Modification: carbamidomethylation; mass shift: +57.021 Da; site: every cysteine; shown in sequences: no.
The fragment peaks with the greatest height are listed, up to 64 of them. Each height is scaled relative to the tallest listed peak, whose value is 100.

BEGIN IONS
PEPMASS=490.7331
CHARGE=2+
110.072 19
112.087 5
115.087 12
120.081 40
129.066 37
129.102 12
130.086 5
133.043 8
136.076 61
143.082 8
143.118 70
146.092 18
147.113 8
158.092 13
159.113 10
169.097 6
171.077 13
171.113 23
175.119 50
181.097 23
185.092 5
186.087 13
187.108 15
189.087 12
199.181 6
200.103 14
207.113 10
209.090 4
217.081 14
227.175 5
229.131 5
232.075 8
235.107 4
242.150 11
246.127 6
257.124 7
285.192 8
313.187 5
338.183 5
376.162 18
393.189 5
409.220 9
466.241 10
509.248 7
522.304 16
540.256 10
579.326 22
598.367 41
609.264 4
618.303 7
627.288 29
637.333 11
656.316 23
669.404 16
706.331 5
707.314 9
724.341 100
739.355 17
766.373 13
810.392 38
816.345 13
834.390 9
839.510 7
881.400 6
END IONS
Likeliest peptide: AGQPSFW(diox)R
Estimated probability: 0.90
Also possible: -
PTMs: dioxidation on W7
Molecular formula: C44H61N13O13
Matched intensity: 33%
Bond coverage: 6 of 7
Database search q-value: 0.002
Stretches of unproven order: A1-G2
Annotation:
  112.087 imm. R-NH3
  120.081 imm. F
  129.066 b2
  158.092 y1-NH3
  175.119 y1
  229.131 a3
  257.124 b3
  376.162 y2-NH3
  393.189 y2
  540.256 y3
  627.288 y4
  706.331 y5-H2O
  707.314 y5-NH3
  724.341 y5
  834.390 y6-H2O

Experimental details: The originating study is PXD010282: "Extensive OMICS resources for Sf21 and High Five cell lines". Species listed for the study: Spodoptera frugiperda and Trichoplusia ni. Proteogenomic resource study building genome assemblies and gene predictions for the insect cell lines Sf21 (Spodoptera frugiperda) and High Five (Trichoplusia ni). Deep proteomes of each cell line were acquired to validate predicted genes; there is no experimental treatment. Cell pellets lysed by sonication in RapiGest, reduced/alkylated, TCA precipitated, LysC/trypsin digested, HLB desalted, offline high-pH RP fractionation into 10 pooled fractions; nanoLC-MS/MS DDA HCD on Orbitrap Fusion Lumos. Proteins were cut into peptides with trypsin. The software merged each recognised isotope cluster into one peak at charge 1.